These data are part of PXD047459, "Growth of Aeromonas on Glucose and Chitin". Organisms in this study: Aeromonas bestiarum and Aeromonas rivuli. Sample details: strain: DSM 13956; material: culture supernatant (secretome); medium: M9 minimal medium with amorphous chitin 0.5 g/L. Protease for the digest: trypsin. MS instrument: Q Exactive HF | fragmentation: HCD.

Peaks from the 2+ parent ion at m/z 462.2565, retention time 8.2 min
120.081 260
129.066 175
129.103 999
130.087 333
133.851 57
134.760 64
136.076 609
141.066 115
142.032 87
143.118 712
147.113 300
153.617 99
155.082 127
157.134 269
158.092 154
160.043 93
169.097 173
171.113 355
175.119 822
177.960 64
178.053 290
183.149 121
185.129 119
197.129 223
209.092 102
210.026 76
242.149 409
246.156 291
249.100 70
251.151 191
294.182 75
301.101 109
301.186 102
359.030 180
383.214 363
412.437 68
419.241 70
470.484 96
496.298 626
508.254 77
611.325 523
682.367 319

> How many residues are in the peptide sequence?
Number of residues: 9.

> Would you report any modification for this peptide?
None.

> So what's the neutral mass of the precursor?
Neutral mass: 922.498 Da; formula: (m/z − 1.00728) × 2.

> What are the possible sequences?
  AGLADLHAR, near certain, 99%

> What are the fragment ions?
129.07 -> b2, 158.09 -> y1-NH3, 175.12 -> y1, 242.15 -> b3, 246.16 -> y2, 383.21 -> y3, 496.30 -> y4, 611.33 -> y5, 682.37 -> y6